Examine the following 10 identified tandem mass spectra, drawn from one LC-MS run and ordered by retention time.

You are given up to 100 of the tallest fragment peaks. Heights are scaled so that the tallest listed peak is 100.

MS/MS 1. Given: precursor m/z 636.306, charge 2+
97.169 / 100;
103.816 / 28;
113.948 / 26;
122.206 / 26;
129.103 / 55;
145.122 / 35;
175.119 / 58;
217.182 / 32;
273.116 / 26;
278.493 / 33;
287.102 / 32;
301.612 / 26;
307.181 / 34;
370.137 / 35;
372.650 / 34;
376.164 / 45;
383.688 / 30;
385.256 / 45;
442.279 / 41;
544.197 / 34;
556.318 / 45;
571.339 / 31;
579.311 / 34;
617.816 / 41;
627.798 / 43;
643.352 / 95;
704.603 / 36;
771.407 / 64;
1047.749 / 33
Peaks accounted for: 175.119 y1, 385.256 y3, 442.279 y4, 556.318 y5, 643.352 y6, 771.407 y7, 273.116 b4, 370.137 b5-NH3, 627.798 precursor-NH3++
Proposed peptide: TGGGNNQSNGPLR (99%)
Theoretical neutral mass: 1270.6014 Da
Explained intensity: 38%
From protein: Rasputin (rin, Q9NH72)
Residues: 663-675
Neutral mass: 1270.597 Da

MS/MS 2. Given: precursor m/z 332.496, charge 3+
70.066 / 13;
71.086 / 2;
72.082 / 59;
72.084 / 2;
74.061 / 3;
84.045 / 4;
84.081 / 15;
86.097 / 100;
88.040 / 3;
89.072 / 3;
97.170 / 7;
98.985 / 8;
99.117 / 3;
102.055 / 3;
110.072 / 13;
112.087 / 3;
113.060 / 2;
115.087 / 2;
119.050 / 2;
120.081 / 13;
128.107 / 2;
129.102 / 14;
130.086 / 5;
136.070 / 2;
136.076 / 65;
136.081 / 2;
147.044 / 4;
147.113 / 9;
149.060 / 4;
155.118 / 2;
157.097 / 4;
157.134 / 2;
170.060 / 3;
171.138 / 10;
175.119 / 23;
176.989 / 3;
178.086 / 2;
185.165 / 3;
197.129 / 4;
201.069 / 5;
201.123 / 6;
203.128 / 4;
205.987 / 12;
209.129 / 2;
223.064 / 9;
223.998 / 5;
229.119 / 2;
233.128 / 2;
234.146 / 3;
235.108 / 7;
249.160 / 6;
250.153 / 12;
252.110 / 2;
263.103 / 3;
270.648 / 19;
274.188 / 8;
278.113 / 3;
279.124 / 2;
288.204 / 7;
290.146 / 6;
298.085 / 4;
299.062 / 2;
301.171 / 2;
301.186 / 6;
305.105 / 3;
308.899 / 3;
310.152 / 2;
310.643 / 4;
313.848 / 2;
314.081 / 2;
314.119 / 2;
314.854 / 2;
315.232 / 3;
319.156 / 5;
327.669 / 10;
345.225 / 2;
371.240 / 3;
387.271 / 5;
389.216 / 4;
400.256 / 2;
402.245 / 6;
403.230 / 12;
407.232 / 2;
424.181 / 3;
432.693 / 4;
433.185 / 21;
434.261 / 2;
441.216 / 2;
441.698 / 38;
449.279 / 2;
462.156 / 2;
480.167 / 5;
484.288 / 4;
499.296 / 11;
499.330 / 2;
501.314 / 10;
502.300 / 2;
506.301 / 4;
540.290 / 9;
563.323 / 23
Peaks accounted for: 175.119 y1, 290.146 y2, 403.230 y3, 540.290 y4, 270.648 y4++, 327.669 y5++, 441.698 y6++, 319.156 y5-NH3++, 432.693 y6-H2O++, 433.185 y6-NH3++, 480.167 internal C(nem)NH, 86.097 immonium L/I, 88.040 immonium D, 110.072 immonium H, 112.087 immonium R-NH3
Proposed peptide: LC(nem)NHIDR (99%)
Theoretical neutral mass: 994.4654 Da
Explained intensity: 35%
From protein: Cullin-associated NEDD8-dissociated protein 1 (Cand1, Q9VKY2)
Residues: 247-253
Neutral mass: 994.466 Da

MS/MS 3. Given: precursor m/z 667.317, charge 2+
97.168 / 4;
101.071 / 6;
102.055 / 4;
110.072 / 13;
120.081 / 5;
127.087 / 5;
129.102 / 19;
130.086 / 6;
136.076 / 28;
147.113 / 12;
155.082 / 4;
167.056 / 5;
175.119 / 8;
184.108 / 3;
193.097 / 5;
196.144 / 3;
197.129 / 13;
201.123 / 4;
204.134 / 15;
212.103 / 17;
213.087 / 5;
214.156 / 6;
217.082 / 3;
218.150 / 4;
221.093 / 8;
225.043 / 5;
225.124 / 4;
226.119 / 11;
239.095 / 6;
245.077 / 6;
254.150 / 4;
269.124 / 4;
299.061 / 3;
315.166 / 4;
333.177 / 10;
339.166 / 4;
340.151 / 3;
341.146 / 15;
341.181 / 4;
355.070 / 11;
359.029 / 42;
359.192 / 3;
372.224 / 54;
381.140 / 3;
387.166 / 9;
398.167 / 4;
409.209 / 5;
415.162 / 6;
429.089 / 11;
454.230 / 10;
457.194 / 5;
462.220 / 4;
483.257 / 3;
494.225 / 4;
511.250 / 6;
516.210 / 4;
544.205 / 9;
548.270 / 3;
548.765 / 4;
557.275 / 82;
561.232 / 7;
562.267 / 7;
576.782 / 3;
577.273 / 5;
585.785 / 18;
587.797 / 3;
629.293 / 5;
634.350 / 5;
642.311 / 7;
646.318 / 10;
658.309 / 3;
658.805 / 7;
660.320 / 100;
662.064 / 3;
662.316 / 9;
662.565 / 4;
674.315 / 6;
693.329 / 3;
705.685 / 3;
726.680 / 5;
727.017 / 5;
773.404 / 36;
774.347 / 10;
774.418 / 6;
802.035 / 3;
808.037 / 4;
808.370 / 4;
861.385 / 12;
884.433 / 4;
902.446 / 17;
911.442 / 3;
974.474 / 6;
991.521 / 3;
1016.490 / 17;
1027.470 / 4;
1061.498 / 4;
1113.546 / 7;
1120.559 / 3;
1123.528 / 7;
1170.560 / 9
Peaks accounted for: 147.113 y1, 204.134 y2, 333.177 y3, 462.220 y4, 660.320 y6, 773.404 y7, 902.446 y8, 1016.490 y9, 1113.546 y10, 557.275 y10++, 1170.560 y11, 585.785 y11++, 221.093 b2, 561.232 b5, 674.315 b6, 129.102 y1-H2O, 130.086 y1-NH3, 315.166 y3-H2O, 642.311 y6-H2O, 884.433 y8-H2O, 548.270 y10-H2O++, 548.765 y10-NH3++, 576.782 y11-H2O++, 577.273 y11-NH3++, 415.162 b4-NH3, 544.205 b5-NH3, 193.097 a2, 646.318 a6, 658.309 precursor-H2O++, 658.805 precursor-NH3++, 127.087 internal GP-CO, 155.082 internal GP, 184.108 internal PN-CO, 212.103 internal PN, 269.124 internal GPN, 341.146 internal PNE, 398.167 internal GPNE, 454.230 internal PNEL, 457.194 internal PTEE, 102.055 immonium E, 136.076 immonium Y
Proposed peptide: YGPNELPTEEGK (99%)
Theoretical neutral mass: 1332.6198 Da
Explained intensity: 57%
From protein: Calcium-transporting ATPase sarcoplasmic/endoplasmic reticulum type (SERCA, P22700)
Residues: 36-47
Neutral mass: 1332.619 Da

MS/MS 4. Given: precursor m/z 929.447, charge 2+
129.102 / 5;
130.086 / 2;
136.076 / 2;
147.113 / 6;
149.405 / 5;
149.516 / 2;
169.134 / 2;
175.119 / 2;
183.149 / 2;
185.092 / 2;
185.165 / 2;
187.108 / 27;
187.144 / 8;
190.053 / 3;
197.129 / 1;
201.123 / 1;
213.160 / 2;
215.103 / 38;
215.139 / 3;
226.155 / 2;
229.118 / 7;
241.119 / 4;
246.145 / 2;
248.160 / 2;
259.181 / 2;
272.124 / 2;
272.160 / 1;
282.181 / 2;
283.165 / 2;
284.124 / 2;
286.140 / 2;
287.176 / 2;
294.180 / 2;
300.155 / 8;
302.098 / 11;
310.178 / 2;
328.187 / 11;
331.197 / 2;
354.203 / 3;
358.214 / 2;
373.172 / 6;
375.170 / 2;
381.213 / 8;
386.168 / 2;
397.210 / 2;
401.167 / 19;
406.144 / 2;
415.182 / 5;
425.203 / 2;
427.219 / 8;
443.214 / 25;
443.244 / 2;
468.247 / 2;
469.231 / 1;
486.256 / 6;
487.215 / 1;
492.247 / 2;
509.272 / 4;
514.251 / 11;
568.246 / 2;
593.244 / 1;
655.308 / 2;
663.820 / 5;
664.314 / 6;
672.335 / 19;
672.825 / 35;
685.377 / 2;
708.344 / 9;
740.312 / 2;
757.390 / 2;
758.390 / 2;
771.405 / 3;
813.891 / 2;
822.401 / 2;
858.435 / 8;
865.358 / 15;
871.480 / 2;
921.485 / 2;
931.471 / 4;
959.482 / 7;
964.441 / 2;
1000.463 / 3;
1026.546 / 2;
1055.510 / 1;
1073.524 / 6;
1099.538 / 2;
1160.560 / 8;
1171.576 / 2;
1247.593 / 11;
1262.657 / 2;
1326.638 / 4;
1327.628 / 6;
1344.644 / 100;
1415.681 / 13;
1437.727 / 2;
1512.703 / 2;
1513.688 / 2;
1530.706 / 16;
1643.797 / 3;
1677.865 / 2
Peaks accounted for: 147.113 y1, 294.180 y2, 381.213 y3, 509.272 y4, 672.335 y5, 771.405 y6, 858.435 y7, 959.482 y8, 1073.524 y9, 1160.560 y10, 1247.593 y11, 1344.644 y12, 672.825 y12++, 1415.681 y13, 708.344 y13++, 1530.706 y14, 1643.797 y15, 822.401 y15++, 215.103 b2, 328.187 b3, 443.214 b4, 514.251 b5, 1000.463 b10, 129.102 y1-H2O, 130.086 y1-NH3, 492.247 y4-NH3, 655.308 y5-NH3, 1055.510 y9-H2O, 1326.638 y12-H2O, 1327.628 y12-NH3, 663.820 y12-H2O++, 664.314 y12-NH3++, 1512.703 y14-H2O, 1513.688 y14-NH3, 813.891 y15-NH3++, 310.178 b3-H2O, 425.203 b4-H2O, 187.108 a2, 486.256 a5, 185.092 internal PS, 185.165 internal VI-CO, 201.123 internal ID-CO, 213.160 internal VI, 229.118 internal ID, 272.124 internal PSS, 284.124 internal DAP, 300.155 internal IDA, 386.168 internal PSSN, 397.210 internal IDAP, 487.215 internal PSSNT, 136.076 immonium Y
Proposed peptide: DVIDAPSSNTSVYQSFK (99%)
Theoretical neutral mass: 1856.8792 Da
Explained intensity: 74%
Neutral mass: 1856.879 Da

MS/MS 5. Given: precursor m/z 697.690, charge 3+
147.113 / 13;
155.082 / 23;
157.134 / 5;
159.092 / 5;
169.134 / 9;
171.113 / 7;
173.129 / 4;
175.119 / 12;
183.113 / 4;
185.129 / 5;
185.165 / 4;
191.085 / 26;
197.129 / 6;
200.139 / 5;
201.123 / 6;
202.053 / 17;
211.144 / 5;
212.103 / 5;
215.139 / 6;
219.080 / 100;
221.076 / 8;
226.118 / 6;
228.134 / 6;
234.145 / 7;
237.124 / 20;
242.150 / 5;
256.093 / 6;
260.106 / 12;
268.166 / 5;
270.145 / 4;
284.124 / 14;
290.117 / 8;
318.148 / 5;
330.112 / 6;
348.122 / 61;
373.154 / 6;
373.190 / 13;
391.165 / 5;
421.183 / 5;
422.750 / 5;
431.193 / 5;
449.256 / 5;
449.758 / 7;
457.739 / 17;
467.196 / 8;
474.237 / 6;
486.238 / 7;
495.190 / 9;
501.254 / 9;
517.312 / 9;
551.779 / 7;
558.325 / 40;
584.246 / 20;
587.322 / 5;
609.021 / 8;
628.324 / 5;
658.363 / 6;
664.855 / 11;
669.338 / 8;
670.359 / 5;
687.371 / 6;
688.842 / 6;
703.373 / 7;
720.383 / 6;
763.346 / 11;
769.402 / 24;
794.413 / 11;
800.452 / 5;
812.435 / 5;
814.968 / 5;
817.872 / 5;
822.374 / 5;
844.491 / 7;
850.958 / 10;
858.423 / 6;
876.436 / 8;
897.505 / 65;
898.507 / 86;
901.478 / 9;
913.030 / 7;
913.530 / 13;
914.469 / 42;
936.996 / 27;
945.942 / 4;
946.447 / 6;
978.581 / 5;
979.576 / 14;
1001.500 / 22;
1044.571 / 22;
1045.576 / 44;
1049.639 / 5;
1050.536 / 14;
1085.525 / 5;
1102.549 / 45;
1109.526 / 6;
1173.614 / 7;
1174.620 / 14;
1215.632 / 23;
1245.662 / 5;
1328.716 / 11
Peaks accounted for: 147.113 y1, 517.312 y4, 703.373 y6, 914.469 y8, 457.739 y8++, 1001.500 y9, 501.254 y9++, 1102.549 y10, 551.779 y10++, 1215.632 y11, 1328.716 y12, 794.413 y14++, 850.958 y15++, 901.478 y16++, 936.996 y17++, 219.080 b2, 290.117 b3, 391.165 b4, 763.346 b7, 876.436 b8, 1085.525 y10-NH3, 720.383 y13-NH3++, 155.082 b2-CH4SO, 226.118 b3-CH4SO, 373.154 b4-H2O, 486.238 b5-H2O, 812.435 b8-CH4SO, 858.423 b8-H2O, 191.085 a2, 373.190 internal IMQ, 474.237 internal TIMQ
Proposed peptide: AM(ox)ATIMQIITSPNADNKQK (99%)
Theoretical neutral mass: 2090.0500 Da
Explained intensity: 39%
From protein: GH01576p (msk, Q86NK4)
Residues: 413-431
Neutral mass: 2090.048 Da

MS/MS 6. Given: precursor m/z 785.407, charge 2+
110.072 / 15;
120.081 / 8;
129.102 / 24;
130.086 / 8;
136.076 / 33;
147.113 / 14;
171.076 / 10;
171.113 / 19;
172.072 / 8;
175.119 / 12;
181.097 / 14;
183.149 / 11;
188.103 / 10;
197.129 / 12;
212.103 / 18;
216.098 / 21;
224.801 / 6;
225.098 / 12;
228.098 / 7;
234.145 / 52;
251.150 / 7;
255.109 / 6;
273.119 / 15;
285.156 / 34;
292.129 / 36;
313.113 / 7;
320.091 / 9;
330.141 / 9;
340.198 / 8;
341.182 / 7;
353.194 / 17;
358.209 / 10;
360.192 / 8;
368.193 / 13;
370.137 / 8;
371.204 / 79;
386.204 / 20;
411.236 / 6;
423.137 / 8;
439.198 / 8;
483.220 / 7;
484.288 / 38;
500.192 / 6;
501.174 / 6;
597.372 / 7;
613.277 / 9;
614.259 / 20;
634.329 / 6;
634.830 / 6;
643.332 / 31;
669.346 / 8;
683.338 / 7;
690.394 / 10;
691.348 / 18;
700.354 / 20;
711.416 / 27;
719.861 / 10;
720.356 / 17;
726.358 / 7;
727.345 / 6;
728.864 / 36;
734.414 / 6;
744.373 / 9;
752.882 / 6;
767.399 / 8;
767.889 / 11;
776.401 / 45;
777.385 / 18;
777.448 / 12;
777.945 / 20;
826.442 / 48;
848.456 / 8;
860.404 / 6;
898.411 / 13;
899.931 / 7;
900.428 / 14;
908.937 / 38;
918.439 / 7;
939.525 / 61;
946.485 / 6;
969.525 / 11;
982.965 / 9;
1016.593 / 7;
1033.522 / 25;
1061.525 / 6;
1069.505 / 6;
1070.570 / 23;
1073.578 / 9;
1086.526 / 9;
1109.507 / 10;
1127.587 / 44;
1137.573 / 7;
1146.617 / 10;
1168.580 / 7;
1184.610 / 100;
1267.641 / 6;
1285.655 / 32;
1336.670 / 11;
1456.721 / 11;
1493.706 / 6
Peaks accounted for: 147.113 y1, 234.145 y2, 371.204 y3, 484.288 y4, 597.372 y5, 711.416 y6, 826.442 y7, 939.525 y8, 1070.570 y9, 1127.587 y10, 1184.610 y11, 1285.655 y12, 643.332 y12++, 700.354 y13++, 1456.721 y14, 728.864 y14++, 171.113 b2, 285.156 b3, 386.204 b4, 744.373 b8, 1086.526 b11, 1336.670 b13, 129.102 y1-H2O, 130.086 y1-NH3, 353.194 y3-H2O, 1267.641 y12-H2O, 634.329 y12-H2O++, 691.348 y13-H2O++, 719.861 y14-H2O++, 720.356 y14-NH3++, 368.193 b4-H2O, 483.220 b6-NH3, 613.277 b7-H2O, 614.259 b7-NH3, 726.358 b8-H2O, 727.345 b8-NH3, 1069.505 b11-NH3, 358.209 a4, 776.401 precursor-H2O++, 172.072 internal GN, 188.103 internal NT-CO, 216.098 internal NT, 225.098 internal HS, 251.150 internal LH, 255.109 internal GNT-H2O, 273.119 internal GNT, 330.141 internal GNTG, 110.072 immonium H, 634.830 y12-H2O++ isotope
Proposed peptide: IGNTGGMLDNILHSK (99%)
Theoretical neutral mass: 1568.7981 Da
Explained intensity: 65%
Neutral mass: 1568.799 Da

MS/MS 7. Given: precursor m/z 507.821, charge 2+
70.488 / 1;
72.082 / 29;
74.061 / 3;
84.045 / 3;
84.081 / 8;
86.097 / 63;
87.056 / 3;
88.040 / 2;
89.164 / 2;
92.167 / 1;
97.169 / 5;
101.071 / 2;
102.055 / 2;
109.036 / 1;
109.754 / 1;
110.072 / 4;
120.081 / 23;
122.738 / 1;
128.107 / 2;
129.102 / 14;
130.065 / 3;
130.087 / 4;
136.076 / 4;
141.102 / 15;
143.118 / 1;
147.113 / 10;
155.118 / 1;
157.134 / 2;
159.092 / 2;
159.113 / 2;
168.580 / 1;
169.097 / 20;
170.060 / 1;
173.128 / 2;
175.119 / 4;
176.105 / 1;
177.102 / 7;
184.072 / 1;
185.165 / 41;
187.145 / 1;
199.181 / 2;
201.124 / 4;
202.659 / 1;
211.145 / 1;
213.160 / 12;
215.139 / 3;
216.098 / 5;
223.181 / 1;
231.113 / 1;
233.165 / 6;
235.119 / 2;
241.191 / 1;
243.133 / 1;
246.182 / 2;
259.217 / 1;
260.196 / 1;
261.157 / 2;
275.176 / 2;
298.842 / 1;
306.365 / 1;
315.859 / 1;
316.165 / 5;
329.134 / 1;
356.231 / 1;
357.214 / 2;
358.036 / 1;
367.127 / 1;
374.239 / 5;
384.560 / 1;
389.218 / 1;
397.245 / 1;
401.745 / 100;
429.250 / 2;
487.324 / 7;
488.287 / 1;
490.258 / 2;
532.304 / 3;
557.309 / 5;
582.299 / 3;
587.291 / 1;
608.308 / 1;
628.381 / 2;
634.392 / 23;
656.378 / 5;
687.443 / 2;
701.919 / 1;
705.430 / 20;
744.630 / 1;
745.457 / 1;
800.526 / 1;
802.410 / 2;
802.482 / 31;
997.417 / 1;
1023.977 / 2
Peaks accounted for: 147.113 y1, 246.182 y2, 374.239 y3, 487.324 y4, 634.392 y5, 705.430 y6, 802.482 y7, 401.745 y7++, 213.160 b2, 129.102 y1-H2O, 130.087 y1-NH3, 356.231 y3-H2O, 357.214 y3-NH3, 185.165 a2, 141.102 internal PA-CO, 169.097 internal PA, 316.165 internal PAF, 389.218 internal FLQ, 429.250 internal PAFL, 488.287 internal FLQV, 557.309 internal PAFLQ, 656.378 internal PAFLQV, 72.082 immonium V, 84.045 immonium Q-NH3, 84.081 immonium K-NH3, 86.097 immonium L/I, 101.071 immonium Q, 120.081 immonium F
Proposed peptide: LVPAFLQVK (99%)
Theoretical neutral mass: 1013.6274 Da
Explained intensity: 78%
From protein: DNA-directed RNA polymerase III subunit RPC2 (Polr3B, P25167)
Residues: 37-45
Neutral mass: 1013.627 Da

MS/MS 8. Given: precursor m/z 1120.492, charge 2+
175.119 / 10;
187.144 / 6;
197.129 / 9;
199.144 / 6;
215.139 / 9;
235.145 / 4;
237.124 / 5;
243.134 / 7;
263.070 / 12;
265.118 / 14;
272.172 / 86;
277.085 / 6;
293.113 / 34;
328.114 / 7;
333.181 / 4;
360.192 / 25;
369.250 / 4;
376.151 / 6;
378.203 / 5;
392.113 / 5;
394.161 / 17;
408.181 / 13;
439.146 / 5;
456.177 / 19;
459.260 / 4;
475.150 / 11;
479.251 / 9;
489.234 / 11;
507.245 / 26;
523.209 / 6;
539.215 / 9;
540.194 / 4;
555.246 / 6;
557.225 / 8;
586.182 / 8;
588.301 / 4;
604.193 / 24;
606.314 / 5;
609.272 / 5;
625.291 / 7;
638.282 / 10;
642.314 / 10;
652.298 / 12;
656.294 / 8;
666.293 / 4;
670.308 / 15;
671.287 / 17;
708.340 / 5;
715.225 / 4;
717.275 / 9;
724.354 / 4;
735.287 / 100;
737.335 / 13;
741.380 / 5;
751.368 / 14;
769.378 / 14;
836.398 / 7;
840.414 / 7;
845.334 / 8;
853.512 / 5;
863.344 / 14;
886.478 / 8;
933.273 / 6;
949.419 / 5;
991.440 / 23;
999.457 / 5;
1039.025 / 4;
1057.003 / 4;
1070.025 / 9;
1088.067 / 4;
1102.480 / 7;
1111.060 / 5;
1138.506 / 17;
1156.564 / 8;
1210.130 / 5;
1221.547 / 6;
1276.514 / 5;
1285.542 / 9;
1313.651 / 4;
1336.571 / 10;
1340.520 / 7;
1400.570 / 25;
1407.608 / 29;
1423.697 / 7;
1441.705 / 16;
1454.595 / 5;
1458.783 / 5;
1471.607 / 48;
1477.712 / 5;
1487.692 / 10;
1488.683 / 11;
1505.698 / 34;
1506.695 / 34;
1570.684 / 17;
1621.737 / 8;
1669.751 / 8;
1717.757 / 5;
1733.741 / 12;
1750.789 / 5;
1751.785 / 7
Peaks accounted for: 408.181 y3, 523.209 y4, 735.287 y6, 863.344 y7, 991.440 y8, 1138.506 y9, 1285.542 y10, 1400.570 y11, 1471.607 y12, 1570.684 y13, 1733.741 y14, 215.139 b2, 378.203 b3, 507.245 b4, 670.308 b5, 769.378 b6, 840.414 b7, 1102.480 b9, 1505.698 b12, 243.134 y2-H2O, 671.287 y6-CH4SO, 717.275 y6-H2O, 845.334 y7-H2O, 1221.547 y10-CH4SO, 1336.571 y11-CH4SO, 1407.608 y12-CH4SO, 1669.751 y14-CH4SO, 197.129 b2-H2O, 360.192 b3-H2O, 489.234 b4-H2O, 652.298 b5-H2O, 751.368 b6-H2O, 1441.705 b12-CH4SO, 1487.692 b12-H2O, 1488.683 b12-NH3, 187.144 a2, 479.251 a4, 642.314 a5, 741.380 a6, 1477.712 a12, 237.124 internal TY-CO, 263.070 internal DM(ox), 265.118 internal TY, 277.085 internal M(ox)E, 293.113 internal YE, 328.114 internal PDD, 376.151 internal TYE-H2O, 392.113 internal DM(ox)E, 394.161 internal TYE, 456.177 internal YEY, 475.150 internal PDDM(ox), 555.246 internal YEYV, 557.225 internal TYEY, 604.193 internal PDDM(ox)E, 1506.695 b12 isotope
Proposed peptide: LTYEYVADM(ox)FKQPDDM(ox)EL (99%)
Theoretical neutral mass: 2238.9701 Da
Explained intensity: 71%
From protein: Nuclear pore complex protein Nup133 (Nup133, Q9VCW3)
Residues: 1183-1200
Neutral mass: 2238.969 Da

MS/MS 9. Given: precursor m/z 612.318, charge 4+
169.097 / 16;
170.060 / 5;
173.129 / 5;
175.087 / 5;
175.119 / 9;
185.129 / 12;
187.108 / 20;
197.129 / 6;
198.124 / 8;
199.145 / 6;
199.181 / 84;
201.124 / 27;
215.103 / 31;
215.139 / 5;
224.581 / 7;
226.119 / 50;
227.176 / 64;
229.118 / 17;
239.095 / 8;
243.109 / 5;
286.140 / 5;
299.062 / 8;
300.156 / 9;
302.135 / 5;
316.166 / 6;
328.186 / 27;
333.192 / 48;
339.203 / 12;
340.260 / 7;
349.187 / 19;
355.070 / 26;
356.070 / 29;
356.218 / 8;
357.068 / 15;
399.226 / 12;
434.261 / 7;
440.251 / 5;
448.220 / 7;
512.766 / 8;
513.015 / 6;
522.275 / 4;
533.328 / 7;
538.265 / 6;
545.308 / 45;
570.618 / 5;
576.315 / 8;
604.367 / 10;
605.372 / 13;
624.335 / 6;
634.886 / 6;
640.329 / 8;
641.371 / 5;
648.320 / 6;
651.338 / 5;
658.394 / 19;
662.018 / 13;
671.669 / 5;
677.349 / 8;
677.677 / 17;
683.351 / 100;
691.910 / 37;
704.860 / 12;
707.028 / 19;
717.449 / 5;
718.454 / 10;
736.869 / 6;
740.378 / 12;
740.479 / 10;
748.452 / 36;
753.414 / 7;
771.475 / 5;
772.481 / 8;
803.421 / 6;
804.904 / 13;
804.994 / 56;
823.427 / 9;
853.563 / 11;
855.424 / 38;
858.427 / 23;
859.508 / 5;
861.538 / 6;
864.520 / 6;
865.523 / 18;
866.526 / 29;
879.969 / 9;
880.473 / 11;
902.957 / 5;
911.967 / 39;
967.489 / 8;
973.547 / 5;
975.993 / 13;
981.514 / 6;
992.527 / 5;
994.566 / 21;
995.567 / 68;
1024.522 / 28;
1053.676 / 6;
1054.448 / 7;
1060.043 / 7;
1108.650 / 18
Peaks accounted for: 333.192 y2, 448.220 y3, 576.315 y4, 1054.448 y8, 648.320 y10++, 704.860 y11++, 740.378 y12++, 804.904 y13++, 855.424 y14++, 570.618 y14+++, 911.967 y15++, 975.993 y16++, 1024.522 y17++, 683.351 y17+++, 1060.043 y18++, 707.028 y18+++, 215.103 b2, 328.186 b3, 399.226 b4, 624.335 b6, 316.166 y2-NH3, 823.427 y14-CH4SO++, 879.969 y15-CH4SO++, 902.957 y15-H2O++, 967.489 y16-NH3++, 992.527 y17-CH4SO++, 187.108 a2, 300.156 internal DIA, 302.135 internal TEA, 339.203 internal PQI, 440.251 internal PQIT, 640.329 internal PQITEA, 880.473 y15-CH4SO++ isotope
Proposed peptide: VDIAPQITEALLKEM(ox)SDKDWK (99%)
Theoretical neutral mass: 2445.2461 Da
Explained intensity: 34%
Neutral mass: 2445.243 Da

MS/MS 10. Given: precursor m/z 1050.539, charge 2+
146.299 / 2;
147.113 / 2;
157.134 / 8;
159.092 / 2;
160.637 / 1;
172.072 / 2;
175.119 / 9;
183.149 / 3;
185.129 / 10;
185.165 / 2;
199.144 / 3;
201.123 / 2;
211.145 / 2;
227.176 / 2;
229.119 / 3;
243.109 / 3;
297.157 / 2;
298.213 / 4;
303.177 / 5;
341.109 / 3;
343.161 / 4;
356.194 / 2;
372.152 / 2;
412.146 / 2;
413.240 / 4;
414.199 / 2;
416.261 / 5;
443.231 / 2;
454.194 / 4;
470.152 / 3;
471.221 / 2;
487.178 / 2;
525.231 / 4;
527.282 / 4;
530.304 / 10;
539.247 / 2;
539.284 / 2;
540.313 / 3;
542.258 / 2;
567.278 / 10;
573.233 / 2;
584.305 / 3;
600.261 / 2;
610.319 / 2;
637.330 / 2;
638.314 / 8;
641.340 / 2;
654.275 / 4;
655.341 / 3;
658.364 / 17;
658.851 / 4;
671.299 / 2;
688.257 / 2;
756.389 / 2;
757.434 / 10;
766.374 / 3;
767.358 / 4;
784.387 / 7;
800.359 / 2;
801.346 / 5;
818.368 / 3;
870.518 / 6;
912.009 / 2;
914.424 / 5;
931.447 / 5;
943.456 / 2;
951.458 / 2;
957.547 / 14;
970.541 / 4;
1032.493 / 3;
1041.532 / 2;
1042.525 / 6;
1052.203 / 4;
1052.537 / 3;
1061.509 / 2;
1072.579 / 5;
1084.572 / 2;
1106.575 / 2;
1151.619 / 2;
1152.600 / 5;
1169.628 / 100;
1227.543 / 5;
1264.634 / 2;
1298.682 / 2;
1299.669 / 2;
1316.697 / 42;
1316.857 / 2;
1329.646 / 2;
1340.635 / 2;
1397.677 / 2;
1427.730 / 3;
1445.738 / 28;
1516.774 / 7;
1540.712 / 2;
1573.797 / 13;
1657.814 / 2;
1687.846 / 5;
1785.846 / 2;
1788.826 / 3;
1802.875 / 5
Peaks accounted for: 175.119 y1, 303.177 y2, 416.261 y3, 530.304 y4, 658.364 y5, 757.434 y6, 870.518 y7, 957.547 y8, 1072.579 y9, 1169.628 y10, 1316.697 y11, 658.851 y11++, 1445.738 y12, 1516.774 y13, 1573.797 y14, 1687.846 y15, 1802.875 y16, 185.129 b2, 298.213 b3, 413.240 b4, 527.282 b5, 584.305 b6, 655.341 b7, 784.387 b8, 931.447 b9, 641.340 y5-NH3, 1151.619 y10-H2O, 1152.600 y10-NH3, 1298.682 y11-H2O, 1299.669 y11-NH3, 1427.730 y12-H2O, 1785.846 y16-NH3, 567.278 b6-NH3, 637.330 b7-H2O, 638.314 b7-NH3, 766.374 b8-H2O, 767.358 b8-NH3, 914.424 b9-NH3, 157.134 a2, 756.389 a8, 1041.532 precursor-H2O++, 172.072 internal NG, 201.123 internal SL, 227.176 internal LL, 229.119 internal LD, 243.109 internal QN, 343.161 internal LDN, 356.194 internal QNL, 372.152 internal NGAE
Proposed peptide: ALLDNGAEFPDSLVQNLQR (99%)
Theoretical neutral mass: 2099.0647 Da
Explained intensity: 76%
From protein: ATP-dependent RNA helicase DHX8 (pea, A1Z9L3)
Residues: 51-69
Neutral mass: 2099.063 Da

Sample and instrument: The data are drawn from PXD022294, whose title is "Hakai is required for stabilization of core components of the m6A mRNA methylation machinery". Sample species: Drosophila melanogaster. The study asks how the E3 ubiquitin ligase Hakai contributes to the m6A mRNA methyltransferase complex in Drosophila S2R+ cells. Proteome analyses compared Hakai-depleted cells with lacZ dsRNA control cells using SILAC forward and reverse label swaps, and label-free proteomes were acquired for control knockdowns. Experimental condition: strain: S2R+; material: cells; genotype: control knockdown (lacZ dsRNA). The proteins were cleaved with trypsin. For these measurements the instrument was Q Exactive Plus and fragmentation was done by HCD.